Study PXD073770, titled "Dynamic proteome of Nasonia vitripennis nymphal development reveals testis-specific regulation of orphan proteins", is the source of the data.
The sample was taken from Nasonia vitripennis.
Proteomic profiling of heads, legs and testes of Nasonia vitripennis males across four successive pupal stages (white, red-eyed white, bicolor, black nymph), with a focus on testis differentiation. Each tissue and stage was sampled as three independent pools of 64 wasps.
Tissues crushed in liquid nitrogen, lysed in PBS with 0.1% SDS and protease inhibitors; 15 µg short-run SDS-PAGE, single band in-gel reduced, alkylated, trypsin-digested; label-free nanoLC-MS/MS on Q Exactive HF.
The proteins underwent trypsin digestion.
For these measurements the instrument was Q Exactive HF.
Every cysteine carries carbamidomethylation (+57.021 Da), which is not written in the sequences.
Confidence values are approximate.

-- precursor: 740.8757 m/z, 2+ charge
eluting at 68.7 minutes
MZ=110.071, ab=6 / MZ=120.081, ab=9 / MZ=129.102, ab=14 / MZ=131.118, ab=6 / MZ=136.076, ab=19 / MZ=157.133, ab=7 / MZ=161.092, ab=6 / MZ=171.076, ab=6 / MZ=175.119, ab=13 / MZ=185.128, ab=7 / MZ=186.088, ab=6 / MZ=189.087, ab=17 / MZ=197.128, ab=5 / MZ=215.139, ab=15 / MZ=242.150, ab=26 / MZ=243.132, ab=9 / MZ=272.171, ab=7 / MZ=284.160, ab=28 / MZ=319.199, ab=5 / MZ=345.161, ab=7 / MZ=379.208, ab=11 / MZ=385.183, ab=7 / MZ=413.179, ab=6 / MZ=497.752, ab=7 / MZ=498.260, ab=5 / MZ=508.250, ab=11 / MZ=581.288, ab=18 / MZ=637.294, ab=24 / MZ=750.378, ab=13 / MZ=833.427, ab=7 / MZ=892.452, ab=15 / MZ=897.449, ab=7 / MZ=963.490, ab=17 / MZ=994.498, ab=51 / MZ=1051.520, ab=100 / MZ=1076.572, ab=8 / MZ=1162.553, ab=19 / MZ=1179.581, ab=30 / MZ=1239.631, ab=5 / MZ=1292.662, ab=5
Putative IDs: {"STIQGPFIEEGFR": "very strong"}
Modifications: none | Mass error: +0.7 ppm | Cleavages seen: 10 of 12 | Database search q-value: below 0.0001 | From protein: Uncharacterized protein (A0A7M7GDS7) | Position in protein: 119-131 | Protein's organism: Nasonia vitripennis
Interpreted peaks: 1051.520 y9+; 994.498 y8+; 1179.581 y10+; 284.160 b3-H2O+; 242.150 internal IQ; 637.294 y5+; 1162.553 y10-NH3+; 581.288 y10-H2O++; 189.087 b2+; 215.139 internal TI; 175.119 y1+; 750.378 y6+; 379.208 y3+; 508.250 y4+; 120.081 Imm-F; 497.752 y8++; 897.449 y7+; 161.092 a2+; 171.076 b2-H2O+; 186.088 internal QG; 197.128 internal TI-H2O; 1292.662 y11+
Probable co-eluting peptide: ELYLASEQLYPR (2+, m/z 741.39): 243.132 b2+; 272.171 y2+; 892.452 y7+; 963.490 y8+; 1076.572 y9+; 1239.631 y10+